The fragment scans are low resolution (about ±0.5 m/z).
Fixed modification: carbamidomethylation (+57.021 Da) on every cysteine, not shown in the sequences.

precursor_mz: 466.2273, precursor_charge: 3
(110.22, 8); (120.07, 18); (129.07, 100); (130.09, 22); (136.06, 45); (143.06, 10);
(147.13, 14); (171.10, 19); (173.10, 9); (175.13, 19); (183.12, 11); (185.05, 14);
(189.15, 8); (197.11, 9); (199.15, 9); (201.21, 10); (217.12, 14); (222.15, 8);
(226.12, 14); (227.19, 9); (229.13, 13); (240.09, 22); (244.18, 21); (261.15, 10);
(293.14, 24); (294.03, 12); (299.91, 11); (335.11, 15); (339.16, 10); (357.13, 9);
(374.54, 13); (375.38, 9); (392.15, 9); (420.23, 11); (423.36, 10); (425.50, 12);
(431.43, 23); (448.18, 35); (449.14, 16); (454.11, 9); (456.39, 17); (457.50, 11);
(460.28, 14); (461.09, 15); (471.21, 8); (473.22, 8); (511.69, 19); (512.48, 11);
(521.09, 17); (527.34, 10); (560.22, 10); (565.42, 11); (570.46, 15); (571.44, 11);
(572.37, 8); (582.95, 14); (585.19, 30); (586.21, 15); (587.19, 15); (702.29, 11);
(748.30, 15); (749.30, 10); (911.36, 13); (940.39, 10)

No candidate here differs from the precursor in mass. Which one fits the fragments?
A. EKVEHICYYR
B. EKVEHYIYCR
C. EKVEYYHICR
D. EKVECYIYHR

Best fit: C
For the b and y ions, the match counts are 7 for A, 7 for B, 12 for C and 6 for D.

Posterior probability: 0.99
Peak assignments:
* 136.06 = immonium Y
* 448.18 = y3
* 585.19 = y4
* 293.14 = y4++
* 240.09 = b2-H2O
* 175.13 = y1
* 456.39 = y6++
* 748.30 = y5
* 335.11 = y2
* 570.46 = y8++
* 586.21 = y4 isotope
* 460.28 = p-H2O+++
* 911.36 = y6
* 339.16 = b3-H2O
* 357.13 = b3